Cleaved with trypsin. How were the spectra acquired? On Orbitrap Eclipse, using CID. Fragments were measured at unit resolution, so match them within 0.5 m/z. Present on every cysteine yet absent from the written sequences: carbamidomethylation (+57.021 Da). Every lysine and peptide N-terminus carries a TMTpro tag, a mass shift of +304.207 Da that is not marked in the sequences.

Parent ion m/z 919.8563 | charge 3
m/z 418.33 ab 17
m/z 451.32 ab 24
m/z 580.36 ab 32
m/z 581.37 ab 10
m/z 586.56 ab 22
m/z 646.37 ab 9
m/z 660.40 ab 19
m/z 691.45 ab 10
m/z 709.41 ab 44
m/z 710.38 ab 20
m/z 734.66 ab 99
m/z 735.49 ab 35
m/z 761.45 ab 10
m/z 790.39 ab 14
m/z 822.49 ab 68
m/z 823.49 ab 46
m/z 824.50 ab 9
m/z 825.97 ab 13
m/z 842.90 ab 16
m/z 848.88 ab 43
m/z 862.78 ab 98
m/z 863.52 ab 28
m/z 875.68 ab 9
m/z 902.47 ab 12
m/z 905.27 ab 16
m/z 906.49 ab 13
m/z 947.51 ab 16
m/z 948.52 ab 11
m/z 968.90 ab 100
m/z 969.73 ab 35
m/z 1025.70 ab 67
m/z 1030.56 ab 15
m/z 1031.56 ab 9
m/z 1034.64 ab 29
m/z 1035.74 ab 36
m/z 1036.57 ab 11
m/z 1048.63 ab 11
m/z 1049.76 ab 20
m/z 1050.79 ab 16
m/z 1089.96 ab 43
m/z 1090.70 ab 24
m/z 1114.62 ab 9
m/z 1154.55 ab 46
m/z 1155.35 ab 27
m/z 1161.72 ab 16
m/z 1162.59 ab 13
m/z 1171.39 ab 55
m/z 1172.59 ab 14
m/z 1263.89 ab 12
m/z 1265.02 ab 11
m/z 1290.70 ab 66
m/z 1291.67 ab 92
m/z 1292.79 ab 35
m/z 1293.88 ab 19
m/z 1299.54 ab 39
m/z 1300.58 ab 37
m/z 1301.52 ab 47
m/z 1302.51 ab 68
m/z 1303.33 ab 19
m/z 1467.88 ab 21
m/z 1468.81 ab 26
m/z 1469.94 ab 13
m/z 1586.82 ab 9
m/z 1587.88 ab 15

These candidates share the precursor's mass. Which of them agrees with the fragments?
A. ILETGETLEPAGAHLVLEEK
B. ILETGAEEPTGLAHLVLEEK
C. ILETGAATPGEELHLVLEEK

The answer is A.

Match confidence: 99%
Peak labels:
418.33 b1
451.32 y1
580.36 y2
581.37 y2 M+1
586.56 y7²⁺
660.40 b3
691.45 y3-H2O
709.41 y3
710.38 y3 M+1
734.66 y11²⁺
761.45 b4
822.49 y4
823.49 y4 M+1
862.78 b14²⁺
947.51 b6
948.52 b6 M+1
968.90 b16²⁺
1030.56 b7-H2O
1031.56 b7-H2O M+1
1034.64 y6
1048.63 b7
1049.76 y17²⁺
1089.96 b18²⁺
1154.55 b19²⁺
1161.72 b8 or y19-H2O²⁺
1290.70 b9
1467.88 y11
1586.82 b13